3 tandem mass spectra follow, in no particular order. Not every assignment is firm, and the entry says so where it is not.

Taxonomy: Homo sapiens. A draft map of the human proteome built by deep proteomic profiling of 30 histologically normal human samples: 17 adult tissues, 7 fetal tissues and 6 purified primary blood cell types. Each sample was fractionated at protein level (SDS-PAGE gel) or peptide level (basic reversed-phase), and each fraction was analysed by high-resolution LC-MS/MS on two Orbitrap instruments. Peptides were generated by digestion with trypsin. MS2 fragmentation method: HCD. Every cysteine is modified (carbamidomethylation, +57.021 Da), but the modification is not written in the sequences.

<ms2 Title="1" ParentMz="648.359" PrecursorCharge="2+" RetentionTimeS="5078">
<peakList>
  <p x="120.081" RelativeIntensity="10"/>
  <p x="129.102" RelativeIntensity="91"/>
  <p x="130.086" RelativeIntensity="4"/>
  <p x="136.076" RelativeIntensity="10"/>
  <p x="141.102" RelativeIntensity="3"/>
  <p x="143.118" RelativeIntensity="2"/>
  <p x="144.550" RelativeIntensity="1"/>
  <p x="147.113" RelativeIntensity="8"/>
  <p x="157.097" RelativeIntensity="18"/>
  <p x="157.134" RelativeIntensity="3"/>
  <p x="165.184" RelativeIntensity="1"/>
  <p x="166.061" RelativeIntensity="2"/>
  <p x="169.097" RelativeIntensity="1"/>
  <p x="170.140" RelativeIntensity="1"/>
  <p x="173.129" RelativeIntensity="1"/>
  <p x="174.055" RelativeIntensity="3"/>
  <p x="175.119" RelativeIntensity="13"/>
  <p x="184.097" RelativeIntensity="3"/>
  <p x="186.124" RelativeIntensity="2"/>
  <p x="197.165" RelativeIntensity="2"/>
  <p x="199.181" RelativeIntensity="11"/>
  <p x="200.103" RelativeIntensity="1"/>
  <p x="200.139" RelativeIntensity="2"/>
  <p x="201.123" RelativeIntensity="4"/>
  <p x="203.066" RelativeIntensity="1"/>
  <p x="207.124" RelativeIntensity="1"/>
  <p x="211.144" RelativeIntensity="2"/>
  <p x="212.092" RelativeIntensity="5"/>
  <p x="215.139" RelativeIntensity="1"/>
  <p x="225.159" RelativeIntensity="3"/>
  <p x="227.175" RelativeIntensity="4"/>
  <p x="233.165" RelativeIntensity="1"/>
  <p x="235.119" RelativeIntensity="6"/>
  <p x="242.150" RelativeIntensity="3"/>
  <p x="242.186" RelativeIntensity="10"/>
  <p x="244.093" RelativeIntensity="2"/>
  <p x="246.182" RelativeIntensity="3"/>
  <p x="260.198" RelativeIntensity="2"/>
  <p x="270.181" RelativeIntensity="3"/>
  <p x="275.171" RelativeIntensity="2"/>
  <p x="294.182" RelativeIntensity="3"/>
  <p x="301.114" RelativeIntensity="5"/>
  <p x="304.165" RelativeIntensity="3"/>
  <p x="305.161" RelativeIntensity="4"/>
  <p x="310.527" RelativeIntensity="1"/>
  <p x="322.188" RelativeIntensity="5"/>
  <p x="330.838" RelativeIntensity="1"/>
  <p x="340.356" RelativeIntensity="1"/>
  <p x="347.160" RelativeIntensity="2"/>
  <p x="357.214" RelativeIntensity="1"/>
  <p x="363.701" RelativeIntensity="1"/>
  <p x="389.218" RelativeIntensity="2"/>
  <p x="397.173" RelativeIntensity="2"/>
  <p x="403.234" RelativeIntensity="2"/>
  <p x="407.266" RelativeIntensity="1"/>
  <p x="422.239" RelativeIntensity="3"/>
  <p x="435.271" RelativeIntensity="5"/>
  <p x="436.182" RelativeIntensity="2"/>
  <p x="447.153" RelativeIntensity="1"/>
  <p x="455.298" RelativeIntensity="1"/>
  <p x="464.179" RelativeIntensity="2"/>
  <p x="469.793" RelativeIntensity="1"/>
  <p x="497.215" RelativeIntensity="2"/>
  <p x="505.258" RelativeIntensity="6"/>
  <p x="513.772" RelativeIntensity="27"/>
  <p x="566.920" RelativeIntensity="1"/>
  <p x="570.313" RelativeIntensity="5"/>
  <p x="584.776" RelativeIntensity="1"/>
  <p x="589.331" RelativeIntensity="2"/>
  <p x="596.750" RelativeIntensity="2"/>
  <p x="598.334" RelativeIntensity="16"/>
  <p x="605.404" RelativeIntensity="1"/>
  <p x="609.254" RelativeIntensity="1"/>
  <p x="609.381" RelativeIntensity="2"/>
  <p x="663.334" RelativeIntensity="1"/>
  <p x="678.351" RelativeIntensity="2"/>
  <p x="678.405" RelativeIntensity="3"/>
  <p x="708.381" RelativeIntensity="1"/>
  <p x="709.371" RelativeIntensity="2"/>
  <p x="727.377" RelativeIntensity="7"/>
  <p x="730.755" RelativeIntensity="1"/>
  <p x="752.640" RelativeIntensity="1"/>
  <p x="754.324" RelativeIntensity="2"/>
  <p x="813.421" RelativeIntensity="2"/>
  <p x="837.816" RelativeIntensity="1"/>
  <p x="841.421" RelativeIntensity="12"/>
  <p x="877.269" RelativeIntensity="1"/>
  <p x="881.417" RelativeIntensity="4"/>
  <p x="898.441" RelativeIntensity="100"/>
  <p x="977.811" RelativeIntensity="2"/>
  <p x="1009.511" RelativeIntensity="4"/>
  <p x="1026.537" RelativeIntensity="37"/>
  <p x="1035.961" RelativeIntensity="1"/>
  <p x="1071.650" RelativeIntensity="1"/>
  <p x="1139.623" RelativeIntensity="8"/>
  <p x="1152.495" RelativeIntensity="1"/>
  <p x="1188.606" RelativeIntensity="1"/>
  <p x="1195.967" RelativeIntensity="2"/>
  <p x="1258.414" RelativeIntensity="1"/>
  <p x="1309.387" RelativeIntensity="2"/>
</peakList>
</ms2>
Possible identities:
1. [+43.0058]-IIKGNEYIFR | 50%
2. [+43.0058]-LLKGNEYIFR | 50%
Observed mass: 1294.703 Da
Labelled peaks under the best match: 120.081 imm(F), 129.102 a1, 136.076 imm(Y), 157.097 b1, 175.119 y1, 186.124 int(KG), 242.186 a2, 244.093 int(NE), 270.181 b2, 301.114 int(GNE), 305.161 y2-17, 322.188 y2, 435.271 y3, 455.298 b4, 464.179 int(GNEY), 505.258 y8-17^2, 513.772 y8^2, 570.313 y9^2, 598.334 y4, 709.371 y5-18, 727.377 y5, 841.421 y6, 881.417 y7-17, 898.441 y7, 1009.511 y8-17, 1026.537 y8, 1139.623 y9

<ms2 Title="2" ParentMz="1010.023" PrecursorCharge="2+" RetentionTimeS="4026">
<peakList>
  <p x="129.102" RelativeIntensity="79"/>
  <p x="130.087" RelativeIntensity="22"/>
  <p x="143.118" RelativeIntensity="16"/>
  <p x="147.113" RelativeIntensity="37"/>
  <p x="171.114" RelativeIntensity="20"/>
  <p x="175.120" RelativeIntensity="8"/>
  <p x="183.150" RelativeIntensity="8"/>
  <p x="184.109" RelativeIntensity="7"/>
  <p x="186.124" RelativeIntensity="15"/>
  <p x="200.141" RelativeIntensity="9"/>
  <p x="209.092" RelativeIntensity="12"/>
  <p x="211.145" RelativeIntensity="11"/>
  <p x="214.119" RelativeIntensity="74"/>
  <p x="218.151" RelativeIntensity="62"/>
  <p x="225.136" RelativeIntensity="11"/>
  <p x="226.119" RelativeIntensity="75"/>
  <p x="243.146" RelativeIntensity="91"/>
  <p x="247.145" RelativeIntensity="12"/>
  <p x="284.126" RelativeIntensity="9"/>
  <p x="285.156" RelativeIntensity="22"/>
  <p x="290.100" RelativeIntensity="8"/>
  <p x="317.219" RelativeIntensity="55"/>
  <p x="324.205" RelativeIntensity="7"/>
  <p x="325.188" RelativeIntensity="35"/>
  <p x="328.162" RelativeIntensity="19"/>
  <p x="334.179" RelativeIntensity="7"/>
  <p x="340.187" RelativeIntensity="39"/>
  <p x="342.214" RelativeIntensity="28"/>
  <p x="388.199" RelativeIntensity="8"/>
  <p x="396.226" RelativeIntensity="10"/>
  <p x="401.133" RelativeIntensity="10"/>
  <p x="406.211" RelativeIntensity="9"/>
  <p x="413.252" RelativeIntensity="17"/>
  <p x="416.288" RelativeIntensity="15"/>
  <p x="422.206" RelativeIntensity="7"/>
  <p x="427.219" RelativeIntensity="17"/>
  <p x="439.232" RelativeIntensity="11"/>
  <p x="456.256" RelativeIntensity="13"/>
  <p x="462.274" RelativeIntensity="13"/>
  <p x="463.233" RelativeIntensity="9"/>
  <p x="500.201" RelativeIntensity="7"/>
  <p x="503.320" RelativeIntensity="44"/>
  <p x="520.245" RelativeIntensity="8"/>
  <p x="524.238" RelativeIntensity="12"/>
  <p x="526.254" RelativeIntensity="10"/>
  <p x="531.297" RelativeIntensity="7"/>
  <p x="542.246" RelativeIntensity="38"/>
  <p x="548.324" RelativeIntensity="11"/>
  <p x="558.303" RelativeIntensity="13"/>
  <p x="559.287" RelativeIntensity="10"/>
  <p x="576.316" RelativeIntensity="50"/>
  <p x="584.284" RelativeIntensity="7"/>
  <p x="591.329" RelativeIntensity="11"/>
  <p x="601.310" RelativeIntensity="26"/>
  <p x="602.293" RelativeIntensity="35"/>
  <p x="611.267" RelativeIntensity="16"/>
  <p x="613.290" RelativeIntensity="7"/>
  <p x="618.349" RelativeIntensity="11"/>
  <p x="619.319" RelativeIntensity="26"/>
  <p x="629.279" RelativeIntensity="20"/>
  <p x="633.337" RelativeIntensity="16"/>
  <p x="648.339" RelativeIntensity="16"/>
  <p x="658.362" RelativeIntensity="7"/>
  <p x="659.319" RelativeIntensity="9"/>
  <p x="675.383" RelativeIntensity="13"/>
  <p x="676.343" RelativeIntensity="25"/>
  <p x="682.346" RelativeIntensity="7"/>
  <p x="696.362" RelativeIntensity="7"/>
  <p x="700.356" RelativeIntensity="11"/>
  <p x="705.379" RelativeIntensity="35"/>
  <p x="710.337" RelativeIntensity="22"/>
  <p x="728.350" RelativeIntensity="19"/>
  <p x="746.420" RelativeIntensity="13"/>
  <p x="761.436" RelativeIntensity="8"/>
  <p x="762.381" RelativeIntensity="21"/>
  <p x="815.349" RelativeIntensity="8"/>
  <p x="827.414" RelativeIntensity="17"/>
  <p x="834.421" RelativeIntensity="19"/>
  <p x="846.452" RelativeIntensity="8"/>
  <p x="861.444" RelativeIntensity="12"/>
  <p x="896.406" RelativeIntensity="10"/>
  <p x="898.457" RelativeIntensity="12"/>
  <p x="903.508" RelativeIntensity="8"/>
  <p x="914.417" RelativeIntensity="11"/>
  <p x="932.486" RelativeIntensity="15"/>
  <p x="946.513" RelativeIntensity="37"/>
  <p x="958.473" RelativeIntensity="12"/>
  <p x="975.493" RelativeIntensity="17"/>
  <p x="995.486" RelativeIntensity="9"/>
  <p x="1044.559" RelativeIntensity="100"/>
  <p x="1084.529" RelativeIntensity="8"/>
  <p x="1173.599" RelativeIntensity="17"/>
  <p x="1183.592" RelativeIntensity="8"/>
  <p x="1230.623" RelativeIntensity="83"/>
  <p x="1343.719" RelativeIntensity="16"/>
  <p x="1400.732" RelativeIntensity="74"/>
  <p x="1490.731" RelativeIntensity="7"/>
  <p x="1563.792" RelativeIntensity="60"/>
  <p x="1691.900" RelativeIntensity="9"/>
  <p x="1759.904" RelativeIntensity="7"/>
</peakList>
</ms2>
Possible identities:
1. [+43.0058]-AVNKYGIGEPLESDSVVAK | 99%
Observed mass: 2018.031 Da
Labelled peaks: 129.102 y1-18, 130.087 y1-17, 143.118 int(GI-28), 147.113 y1, 171.114 int(GI), 183.150 int(PL-28), 186.124 a2, 200.141 y2-18, 211.145 int(PL), 214.119 b2, 218.151 y2, 243.146 int(NK), 284.126 int(GEP), 290.100 int(SDS), 317.219 y3, 328.162 b3, 334.179 int(YGI), 340.187 int(EPL), 342.214 int(VNK), 406.211 int(NKY), 416.288 y4, 427.219 int(PLES), 439.232 b4-17, 456.256 b4, 462.274 int(KYGI), 463.233 int(NKYG), 503.320 y5, 542.246 int(PLESD), 591.329 a5, 601.310 b5-18, 602.293 b5-17, 618.349 y6, 619.319 b5, 629.279 int(PLESDS), 659.319 b6-17, 676.343 b6, 705.379 y7, 834.421 y8, 846.452 b8, 958.473 b9-17, 975.493 b9, 1044.559 y10, 1173.599 y11, 1230.623 y12, 1343.719 y13, 1400.732 y14, 1563.792 y15, 1691.900 y16

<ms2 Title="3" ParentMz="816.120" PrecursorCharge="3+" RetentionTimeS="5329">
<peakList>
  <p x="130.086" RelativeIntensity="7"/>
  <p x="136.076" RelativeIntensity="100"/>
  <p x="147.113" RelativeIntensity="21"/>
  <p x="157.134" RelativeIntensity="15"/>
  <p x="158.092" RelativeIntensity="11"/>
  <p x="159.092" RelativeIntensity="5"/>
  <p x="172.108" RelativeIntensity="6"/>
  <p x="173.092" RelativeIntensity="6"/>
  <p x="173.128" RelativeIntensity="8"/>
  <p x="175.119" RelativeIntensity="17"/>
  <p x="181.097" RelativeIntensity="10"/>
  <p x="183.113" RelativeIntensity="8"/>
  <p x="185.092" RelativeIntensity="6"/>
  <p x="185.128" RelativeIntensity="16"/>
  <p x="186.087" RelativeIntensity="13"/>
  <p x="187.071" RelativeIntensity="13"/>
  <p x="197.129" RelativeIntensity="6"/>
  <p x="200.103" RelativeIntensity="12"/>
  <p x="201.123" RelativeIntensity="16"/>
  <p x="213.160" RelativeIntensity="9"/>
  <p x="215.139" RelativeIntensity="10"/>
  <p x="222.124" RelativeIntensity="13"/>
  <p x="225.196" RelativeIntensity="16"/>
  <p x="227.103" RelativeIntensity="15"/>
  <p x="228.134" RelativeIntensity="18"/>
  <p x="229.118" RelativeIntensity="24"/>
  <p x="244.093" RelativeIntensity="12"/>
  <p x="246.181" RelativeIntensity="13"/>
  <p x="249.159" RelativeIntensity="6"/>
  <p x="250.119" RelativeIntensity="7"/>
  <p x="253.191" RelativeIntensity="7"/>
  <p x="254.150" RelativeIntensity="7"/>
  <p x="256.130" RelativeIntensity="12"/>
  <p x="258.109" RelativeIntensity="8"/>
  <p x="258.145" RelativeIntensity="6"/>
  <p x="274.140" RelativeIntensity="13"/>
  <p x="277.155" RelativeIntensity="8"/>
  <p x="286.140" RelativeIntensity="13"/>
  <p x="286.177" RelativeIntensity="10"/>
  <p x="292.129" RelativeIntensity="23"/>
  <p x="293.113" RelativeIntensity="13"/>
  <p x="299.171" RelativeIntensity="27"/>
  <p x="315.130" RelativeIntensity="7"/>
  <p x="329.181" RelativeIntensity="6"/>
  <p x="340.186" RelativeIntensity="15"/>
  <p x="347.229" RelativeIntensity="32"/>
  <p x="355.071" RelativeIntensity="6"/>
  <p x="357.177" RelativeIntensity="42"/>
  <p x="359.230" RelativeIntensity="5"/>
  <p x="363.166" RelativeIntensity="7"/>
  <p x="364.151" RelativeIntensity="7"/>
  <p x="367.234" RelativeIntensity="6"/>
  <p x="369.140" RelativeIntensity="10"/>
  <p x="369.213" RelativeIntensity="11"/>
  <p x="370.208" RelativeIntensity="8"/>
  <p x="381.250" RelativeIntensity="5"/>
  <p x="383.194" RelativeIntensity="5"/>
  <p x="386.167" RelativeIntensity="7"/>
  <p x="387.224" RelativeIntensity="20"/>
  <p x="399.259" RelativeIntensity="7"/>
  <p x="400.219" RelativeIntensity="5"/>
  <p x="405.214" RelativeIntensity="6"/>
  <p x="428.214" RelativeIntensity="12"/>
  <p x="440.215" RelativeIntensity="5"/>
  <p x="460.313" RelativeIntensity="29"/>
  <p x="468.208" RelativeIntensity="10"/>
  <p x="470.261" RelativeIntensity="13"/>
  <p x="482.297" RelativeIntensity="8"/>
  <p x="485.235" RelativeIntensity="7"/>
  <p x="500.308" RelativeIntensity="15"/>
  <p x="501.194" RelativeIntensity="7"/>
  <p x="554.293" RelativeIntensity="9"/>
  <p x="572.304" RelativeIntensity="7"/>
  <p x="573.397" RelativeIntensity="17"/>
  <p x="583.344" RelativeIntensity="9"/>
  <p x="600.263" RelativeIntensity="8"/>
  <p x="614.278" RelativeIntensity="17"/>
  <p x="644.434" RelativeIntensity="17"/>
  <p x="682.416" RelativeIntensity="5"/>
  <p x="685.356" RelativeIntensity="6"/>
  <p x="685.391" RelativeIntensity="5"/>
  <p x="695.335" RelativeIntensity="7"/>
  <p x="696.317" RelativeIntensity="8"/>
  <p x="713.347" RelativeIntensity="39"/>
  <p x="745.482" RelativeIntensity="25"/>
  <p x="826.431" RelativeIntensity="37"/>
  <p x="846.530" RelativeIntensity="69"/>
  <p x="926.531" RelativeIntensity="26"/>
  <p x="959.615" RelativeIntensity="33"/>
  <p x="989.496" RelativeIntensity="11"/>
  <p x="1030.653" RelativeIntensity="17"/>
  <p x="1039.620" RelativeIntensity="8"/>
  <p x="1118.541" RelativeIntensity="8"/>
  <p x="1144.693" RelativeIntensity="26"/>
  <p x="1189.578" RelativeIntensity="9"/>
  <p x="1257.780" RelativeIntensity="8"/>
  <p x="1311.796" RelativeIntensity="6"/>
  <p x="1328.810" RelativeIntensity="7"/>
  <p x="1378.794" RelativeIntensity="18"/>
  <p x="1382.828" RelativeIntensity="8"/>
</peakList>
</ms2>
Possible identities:
1. LDQAGEVLYQ[+0.9840]ALNAITTAILTVK | 99%
Observed mass: 2445.338 Da
Labelled peaks: 130.086 y1-17, 136.076 imm(Y), 147.113 y1, 157.134 int(AL-28), 158.092 int(NA-28), 172.108 int(QA-28), 173.092 int(TA), 185.128 int(AL), 186.087 int(NA), 187.071 int(GE), 197.129 int(IT-18), 200.103 int(QA), 201.123 a2, 213.160 int(VL), 215.139 int(IT), 228.134 int(LN), 229.118 b2, 244.093 int(DQ), 246.181 y2, 249.159 int(LY-28), 256.130 int(TTA-18), 258.109 int(AGE), 274.140 int(TTA), 277.155 int(LY), 286.140 int(GEV), 286.177 int(AIT), 293.113 int(YQ[+0.9840]), 299.171 int(ALN), 315.130 int(DQA), 329.181 a3, 347.229 y3, 357.177 b3, 364.151 int(YQ[+0.9840]A), 370.208 int(ALNA), 386.167 int(QAGE), 387.224 int(AITT), 399.259 int(TAIL), 400.219 a4, 428.214 b4, 460.313 y4, 468.208 b5-17, 485.235 b5, 573.397 y5, 614.278 b6, 644.434 y6, 685.356 a7, 695.335 b7-18, 696.317 b7-17, 713.347 b7, 745.482 y7, 826.431 b8, 846.530 y8, 959.615 y9, 989.496 b9, 1030.653 y10, 1118.541 b10, 1144.693 y11, 1189.578 b11, 1257.780 y12, 1311.796 y13-17, 1328.810 y13